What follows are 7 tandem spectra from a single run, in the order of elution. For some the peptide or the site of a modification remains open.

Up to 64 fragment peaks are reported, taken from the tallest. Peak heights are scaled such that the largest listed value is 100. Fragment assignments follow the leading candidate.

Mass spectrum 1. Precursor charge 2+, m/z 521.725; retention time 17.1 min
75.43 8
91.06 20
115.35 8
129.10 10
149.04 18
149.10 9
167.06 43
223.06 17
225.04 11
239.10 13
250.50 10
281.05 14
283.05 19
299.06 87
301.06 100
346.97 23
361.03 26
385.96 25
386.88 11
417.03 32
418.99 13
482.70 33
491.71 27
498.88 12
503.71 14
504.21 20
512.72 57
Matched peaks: -
Top hit: no reliable match

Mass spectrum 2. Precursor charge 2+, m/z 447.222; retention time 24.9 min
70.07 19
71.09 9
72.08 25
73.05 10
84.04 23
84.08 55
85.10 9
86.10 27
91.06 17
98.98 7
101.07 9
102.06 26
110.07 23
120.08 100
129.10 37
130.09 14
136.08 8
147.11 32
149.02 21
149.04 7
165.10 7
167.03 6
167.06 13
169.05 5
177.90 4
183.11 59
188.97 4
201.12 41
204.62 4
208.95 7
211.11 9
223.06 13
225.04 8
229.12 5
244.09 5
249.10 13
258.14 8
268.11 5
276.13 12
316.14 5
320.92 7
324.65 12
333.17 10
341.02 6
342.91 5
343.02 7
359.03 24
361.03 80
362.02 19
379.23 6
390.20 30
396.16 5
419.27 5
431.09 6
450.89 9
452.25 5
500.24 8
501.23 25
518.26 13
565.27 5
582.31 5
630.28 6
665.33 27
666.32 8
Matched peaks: 147.11 is y1 +K; 390.20 is y3 +NE; 518.26 is y4 +Q; 665.33 is y5 +F; 333.17 is y5++; 229.12 is b2 +EV; 129.10 is y1-H2O; 130.09 is y1-NH3; 258.14 is y2-H2O; 500.24 is y4-H2O; 501.23 is y4-NH3; 324.65 is y5-NH3++; 211.11 is b2-H2O; 102.06 is a1; 201.12 is a2; 72.08 is imm. V; 84.04 is imm. E-H2O; 84.08 is imm. K-NH3; 101.07 is imm. Q; 120.08 is imm. F
Top hit: EVFQNEK
Reliability: 0.70

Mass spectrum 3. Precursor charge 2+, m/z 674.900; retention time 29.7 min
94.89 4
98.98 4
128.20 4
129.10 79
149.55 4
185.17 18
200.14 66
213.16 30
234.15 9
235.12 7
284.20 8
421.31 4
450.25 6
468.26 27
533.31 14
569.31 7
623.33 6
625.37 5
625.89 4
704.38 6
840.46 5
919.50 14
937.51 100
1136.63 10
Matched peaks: -
Top hit: no confident match

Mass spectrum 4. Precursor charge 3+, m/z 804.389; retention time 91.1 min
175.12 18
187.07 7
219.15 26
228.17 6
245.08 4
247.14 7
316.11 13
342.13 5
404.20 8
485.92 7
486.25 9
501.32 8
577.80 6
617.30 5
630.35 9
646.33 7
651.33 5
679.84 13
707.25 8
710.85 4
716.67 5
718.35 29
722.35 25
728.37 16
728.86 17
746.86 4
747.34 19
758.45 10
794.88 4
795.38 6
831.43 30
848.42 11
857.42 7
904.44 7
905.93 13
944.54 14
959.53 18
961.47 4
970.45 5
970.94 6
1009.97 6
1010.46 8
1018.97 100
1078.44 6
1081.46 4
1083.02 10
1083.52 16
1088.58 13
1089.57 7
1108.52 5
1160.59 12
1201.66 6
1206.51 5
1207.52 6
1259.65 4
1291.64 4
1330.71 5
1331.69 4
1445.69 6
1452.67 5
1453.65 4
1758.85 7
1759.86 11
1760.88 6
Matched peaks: -
Top hit: no reliable match
Part of the spectrum fits: DAEMSEWKELVNR (2+, m/z 803.88): 175.12 is y1; 187.07 is b2; 316.11 is b3; 501.32 is y4; 630.35 is y5; 758.45 is y6; 1291.64 is y10

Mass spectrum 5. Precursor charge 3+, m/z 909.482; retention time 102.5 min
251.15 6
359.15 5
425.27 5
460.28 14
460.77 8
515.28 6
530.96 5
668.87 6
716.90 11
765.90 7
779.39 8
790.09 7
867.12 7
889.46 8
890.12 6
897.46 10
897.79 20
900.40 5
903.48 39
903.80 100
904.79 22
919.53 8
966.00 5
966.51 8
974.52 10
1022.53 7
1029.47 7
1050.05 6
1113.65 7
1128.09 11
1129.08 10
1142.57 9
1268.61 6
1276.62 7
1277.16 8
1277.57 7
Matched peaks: 919.53 is y7; 460.28 is y7++; 716.90 is y11++; 974.52 is y16++; 1128.09 is y19++ +GHI; 790.09 is y20+++ +I; 359.15 is b3 +QTE; 765.90 is y12-NH3++; 966.00 is y16-NH3++; 1022.53 is y17-NH3++; 1276.62 is b12-H2O; 903.48 is prec-H2O+++; 903.80 is prec-NH3+++; 251.15 is internal HI
Top hit: QTEIGHILSAEDRIEDQFTVLRR
Reliability: 0.60

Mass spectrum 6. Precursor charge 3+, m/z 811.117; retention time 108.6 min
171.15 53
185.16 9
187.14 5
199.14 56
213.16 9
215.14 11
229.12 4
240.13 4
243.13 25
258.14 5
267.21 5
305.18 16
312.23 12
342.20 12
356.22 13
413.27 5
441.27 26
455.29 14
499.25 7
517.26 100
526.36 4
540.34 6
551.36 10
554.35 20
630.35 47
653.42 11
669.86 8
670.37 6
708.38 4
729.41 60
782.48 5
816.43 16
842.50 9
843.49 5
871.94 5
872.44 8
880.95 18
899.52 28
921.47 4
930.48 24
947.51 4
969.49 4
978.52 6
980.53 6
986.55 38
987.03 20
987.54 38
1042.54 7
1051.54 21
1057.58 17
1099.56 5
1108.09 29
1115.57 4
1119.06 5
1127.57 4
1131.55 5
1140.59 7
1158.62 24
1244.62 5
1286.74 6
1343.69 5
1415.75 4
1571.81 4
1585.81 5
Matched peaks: -
Top hit: unknown

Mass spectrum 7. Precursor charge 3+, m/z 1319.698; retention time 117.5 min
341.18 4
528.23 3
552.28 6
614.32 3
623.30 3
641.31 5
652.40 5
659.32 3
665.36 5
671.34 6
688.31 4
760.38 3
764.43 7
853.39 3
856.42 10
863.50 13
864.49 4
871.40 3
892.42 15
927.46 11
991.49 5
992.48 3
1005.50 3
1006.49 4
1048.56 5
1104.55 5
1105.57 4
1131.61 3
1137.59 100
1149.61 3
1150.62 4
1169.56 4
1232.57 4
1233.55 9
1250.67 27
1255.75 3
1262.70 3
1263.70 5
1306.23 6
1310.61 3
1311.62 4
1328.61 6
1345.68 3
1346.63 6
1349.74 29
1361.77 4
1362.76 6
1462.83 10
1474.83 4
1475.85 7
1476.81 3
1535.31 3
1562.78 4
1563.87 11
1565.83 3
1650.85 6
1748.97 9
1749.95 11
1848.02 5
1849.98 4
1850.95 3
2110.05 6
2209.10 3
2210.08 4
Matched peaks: -
Top hit: no peptide assigned

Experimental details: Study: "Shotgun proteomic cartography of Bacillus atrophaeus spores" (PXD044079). Species of origin: Bacillus atrophaeus ATCC 9372. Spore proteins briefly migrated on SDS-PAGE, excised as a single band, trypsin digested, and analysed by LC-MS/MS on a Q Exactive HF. Experimental condition: strain: ATCC 9372; material: spores; extract: SDS-PAGE single band, trypsin digest. Proteins were cut into peptides with trypsin. The experiment used Q Exactive HF as its mass spectrometer.